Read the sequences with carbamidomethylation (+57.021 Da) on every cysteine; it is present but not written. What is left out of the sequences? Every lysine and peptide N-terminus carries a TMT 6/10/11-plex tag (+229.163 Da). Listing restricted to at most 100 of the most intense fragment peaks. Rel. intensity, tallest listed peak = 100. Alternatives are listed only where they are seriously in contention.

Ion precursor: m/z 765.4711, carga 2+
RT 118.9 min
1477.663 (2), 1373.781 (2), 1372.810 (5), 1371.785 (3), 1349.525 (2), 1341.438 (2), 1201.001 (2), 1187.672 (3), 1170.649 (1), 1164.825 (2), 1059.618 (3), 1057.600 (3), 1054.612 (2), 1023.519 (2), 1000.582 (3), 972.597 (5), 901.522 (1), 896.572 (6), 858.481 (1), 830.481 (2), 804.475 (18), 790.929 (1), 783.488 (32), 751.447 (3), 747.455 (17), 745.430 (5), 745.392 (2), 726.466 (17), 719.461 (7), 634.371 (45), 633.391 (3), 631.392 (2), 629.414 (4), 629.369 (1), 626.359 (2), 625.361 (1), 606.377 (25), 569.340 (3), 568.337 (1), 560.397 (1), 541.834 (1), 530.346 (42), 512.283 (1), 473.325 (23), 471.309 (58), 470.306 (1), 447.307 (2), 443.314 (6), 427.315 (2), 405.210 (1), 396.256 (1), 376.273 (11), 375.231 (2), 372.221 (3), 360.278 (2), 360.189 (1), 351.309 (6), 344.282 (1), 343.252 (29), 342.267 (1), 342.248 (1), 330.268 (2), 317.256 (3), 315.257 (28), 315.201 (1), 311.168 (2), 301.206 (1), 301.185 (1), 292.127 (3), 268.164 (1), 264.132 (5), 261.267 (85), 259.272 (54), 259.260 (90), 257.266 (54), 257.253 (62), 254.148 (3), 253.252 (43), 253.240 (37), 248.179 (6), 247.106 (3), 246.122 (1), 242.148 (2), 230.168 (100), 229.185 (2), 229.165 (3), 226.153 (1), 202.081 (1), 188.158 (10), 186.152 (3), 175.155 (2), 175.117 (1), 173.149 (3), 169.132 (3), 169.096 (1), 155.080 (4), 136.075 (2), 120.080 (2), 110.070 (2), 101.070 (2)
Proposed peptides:
#1 IQYIGPVGPK (99%)
Modified residues: only the fixed ones; Formula: C67[13C]8H122N14[15N]2O17; Calculated monoisotopic mass: 1528.9383 Da; Intensity explained: 45%; Cleavages seen: 9 of 9; Organism: Mytilus galloprovincialis
Labelled peaks: 230.168 whole tag, 471.309 b2, 634.371 b3, 530.346 y3, 783.488 y6, 343.252 b1, 315.257 a1, 606.377 a3, 473.325 y2, 804.475 b5, 726.466 y5, 747.455 b4, 376.273 y1, 719.461 a4, 896.572 y7, 443.314 a2, 629.414 y4, 254.148 int GPV, 136.075 immonium Y, 311.168 int GPVG, 101.070 immonium Q, 268.164 int IGP, 405.210 int QYI, 901.522 b6

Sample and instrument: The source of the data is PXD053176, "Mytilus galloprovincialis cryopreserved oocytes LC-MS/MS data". Sampled organism(s): Mytilus galloprovincialis. The sample: material: oocytes; multiplexed conditions: seawater control, DMSO 1.5 M, ethylene glycol 1.5 M, each cryoprotectant with flash freezing or monitored slow freezing; fraction: 7. Protein cleavage by trypsin. Instrument | LTQ Orbitrap Elite.